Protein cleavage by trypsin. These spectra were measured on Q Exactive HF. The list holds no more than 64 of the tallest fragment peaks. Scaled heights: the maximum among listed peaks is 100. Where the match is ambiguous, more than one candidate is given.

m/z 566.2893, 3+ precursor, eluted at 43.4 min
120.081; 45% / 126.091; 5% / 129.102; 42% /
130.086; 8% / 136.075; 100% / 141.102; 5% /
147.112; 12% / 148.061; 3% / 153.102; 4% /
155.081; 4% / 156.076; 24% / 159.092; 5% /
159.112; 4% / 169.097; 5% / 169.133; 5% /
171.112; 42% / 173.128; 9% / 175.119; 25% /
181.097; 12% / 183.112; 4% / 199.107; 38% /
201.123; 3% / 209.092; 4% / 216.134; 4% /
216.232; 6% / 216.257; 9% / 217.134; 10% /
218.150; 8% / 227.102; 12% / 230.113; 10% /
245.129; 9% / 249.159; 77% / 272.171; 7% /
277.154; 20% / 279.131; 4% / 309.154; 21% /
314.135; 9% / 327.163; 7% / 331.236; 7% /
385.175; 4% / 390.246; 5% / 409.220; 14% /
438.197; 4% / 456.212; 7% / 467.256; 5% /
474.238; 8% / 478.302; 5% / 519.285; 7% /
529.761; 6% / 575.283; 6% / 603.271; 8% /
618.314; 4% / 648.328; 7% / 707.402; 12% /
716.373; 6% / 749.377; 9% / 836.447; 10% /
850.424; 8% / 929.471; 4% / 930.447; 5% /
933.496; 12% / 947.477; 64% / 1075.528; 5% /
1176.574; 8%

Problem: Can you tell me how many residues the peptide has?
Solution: Number of residues: 14.

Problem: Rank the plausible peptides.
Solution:
1) YIFPTQPTTEESKR: very strong

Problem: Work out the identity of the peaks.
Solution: 120.081 is imm F; 136.075 is imm Y; 171.112 is PT-CO internal; 175.119 is y1; 181.097 is PT-H2O internal; 199.107 is PT internal; 216.134 is SK internal; 217.134 is FP-CO internal; 230.113 is TQ internal; 245.129 is FP internal; 249.159 is a2; 277.154 is b2; 309.154 is PTQ-H2O internal; 327.163 is PTQ internal; 390.246 is y3; 474.238 is y8²⁺; 519.285 is y4; 529.761 is y9-NH3²⁺; 648.328 is y5; 749.377 is y6; 850.424 is y7; 929.471 is y8-H2O; 930.447 is y8-NH3; 947.477 is y8; 1075.528 is y9; 1176.574 is y10

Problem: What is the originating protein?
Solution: Ubiquitin 3 binding protein But2 C-terminal domain-containing protein (ALT_2739, A0AAN4PFT5, Aspergillus lentulus), residues 135 to 148.

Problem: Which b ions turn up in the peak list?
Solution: b2.